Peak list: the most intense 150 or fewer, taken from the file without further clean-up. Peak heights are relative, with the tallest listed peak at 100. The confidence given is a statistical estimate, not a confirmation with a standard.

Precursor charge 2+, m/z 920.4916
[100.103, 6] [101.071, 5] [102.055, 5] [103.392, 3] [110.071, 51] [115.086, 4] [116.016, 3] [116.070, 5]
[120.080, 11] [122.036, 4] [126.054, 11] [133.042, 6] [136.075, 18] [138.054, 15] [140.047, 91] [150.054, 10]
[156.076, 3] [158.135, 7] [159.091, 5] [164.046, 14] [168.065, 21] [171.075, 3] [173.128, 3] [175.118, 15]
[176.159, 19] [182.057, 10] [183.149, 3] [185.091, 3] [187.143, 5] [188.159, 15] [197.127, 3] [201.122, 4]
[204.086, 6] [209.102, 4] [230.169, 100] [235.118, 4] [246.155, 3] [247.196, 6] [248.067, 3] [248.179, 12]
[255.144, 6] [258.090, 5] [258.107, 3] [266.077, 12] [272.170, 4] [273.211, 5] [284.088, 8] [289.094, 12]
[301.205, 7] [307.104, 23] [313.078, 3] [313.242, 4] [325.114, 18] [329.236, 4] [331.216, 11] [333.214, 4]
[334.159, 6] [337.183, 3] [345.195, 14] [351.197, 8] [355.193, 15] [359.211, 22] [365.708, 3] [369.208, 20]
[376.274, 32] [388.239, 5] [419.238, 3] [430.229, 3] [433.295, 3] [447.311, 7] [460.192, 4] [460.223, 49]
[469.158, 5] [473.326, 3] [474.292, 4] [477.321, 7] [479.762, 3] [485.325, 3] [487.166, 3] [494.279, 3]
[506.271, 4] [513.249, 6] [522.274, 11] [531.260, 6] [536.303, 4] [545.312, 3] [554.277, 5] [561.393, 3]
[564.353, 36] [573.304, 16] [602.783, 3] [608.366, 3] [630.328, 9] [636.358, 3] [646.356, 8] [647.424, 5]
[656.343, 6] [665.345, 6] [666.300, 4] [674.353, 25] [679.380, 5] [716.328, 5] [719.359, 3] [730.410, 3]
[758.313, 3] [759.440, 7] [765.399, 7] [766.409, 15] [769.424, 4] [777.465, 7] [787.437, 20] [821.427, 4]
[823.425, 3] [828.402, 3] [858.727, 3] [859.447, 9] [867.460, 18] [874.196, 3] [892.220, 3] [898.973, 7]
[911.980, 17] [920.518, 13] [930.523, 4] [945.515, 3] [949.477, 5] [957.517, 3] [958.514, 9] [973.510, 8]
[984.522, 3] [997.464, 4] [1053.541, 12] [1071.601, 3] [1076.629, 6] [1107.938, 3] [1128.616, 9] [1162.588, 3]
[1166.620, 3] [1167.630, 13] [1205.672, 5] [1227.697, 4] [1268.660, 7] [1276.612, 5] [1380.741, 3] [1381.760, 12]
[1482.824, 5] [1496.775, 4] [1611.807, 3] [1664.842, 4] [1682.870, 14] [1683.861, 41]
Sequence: (+229.16)-DN(+0.98)LTLWTSDSTK(+229.16) (secure)
Molecular formula: C75[13C]8H132N16[15N]2O28
Mass error: +1.0 ppm
Taxon: Nematostella vectensis
Measured neutral mass: 1838.969 Da
Labelled peaks: 376.274 y1 +K(+229.16), 477.321 y2 +T, 564.353 y3 +S, 679.380 y4 +D, 766.409 y5 +S, 867.460 y6 +T, 1053.541 y7 +W, 1166.620 y8 +L, 1380.741 y10 +LT, 345.195 b1 +(+229.16)-D, 460.223 b2 +N(+0.98), 573.304 b3 +L, 674.353 b4 +T, 787.437 b5 +L, 973.510 b6 +W, 1276.612 b9 +TSD, 656.343 b4-H2O, 769.424 b5-H2O, 545.312 a3, 646.356 a4, 759.440 a5, 945.515 a6, 911.980 prec-NH3 2+, 159.091 imm W, 230.169 intact tag

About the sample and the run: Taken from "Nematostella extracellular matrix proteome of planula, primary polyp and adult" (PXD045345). Sample origin: Nematostella vectensis. The sample: material: decellularized mesoglea (extracellular matrix). Proteolysis was carried out with trypsin. The instrument used was Q Exactive.